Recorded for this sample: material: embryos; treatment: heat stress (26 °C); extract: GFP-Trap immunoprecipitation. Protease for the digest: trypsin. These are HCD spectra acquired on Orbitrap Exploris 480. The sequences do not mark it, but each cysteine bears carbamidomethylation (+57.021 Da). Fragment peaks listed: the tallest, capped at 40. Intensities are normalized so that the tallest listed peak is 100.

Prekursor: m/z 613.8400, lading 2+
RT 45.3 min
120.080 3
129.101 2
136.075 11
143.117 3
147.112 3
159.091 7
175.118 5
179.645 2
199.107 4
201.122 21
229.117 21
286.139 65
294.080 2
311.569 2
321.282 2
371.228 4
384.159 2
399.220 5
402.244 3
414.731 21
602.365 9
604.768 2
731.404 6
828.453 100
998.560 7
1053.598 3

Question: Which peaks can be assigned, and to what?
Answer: y(1) (175.118), y(3) (402.244), y(5) (602.365), y(6) (731.404), y(7) (828.453), y(7)^2+ (414.731), y(9) (998.560), b(2) (229.117), b(3) (286.139), b(4) (399.220), a(2) (201.122), a(4) (371.228)

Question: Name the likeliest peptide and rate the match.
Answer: DLGLPESIVQR
Confidence: high

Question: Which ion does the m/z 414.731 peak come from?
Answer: It is y(7)^2+ at m/z 414.731: the last 7 residues (PESIVQR), charge 2+.

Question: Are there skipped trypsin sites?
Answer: None were missed.

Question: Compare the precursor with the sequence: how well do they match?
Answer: The calculated m/z is 613.8406, so the error is -1.0 ppm.

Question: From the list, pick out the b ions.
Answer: b2, b3 and b4.